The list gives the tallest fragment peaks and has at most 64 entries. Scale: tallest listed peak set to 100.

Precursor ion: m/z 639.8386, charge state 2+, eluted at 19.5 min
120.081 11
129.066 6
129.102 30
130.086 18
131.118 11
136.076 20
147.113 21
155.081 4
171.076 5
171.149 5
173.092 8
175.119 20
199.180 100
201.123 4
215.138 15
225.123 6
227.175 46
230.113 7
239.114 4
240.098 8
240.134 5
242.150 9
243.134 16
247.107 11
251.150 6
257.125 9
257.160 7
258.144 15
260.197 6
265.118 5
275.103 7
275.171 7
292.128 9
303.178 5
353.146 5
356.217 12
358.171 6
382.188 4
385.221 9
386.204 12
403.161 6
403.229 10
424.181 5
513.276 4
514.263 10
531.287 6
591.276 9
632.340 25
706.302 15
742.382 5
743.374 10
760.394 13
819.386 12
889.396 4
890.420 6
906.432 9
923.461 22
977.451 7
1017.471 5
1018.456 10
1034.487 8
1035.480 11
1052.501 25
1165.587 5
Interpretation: ILEYQTQQQK (0.99)
Calculated monoisotopic mass: 1277.6616 Da
Bonds covered: 9 of 9
Protein: Peroxisomal acyl-coenzyme A oxidase 2 (Acox2, Q9QXD1)
Protein positions: 337-346
Protein's organism: Mus musculus
Order not fixed by the main ion series: none
Peak annotations: {"y1-H2O": 129.102, "y1-NH3": 130.086, "imm Y": 136.076, "y1": 147.113, "a2": 199.180, "internal-LE-CO": 215.138, "internal-LE-H2O": 225.123, "b2": 227.175, "internal-QT": 230.113, "internal-LE": 243.134, "internal-QQ": 257.125, "y2-H2O": 257.160, "y2-NH3": 258.144, "y2": 275.171, "internal-YQ": 292.128, "b3": 356.217, "internal-QTQ": 358.171, "y3-H2O": 385.221, "y3-NH3": 386.204, "y3": 403.229, "y4-H2O": 513.276, "y4-NH3": 514.263, "y4": 531.287, "y5": 632.340, "y6-H2O": 742.382, "y6-NH3": 743.374, "y6": 760.394, "y7-NH3": 906.432, "y7": 923.461, "y8-H2O": 1034.487, "y8-NH3": 1035.480, "y8": 1052.501, "y9": 1165.587}

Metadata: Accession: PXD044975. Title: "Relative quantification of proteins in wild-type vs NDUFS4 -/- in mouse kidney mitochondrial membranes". Origin (species): Mus musculus. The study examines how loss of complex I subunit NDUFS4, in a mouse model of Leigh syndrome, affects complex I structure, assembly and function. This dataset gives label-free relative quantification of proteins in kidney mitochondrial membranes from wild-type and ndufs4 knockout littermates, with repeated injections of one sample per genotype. Experimental condition: material: kidney mitochondrial membranes; genotype: Ndufs4 knockout (-/-); health: Leigh syndrome model; time: age 4-5 weeks. The proteins were cleaved with trypsin. Instrument = Q Exactive HF; fragmentation = HCD.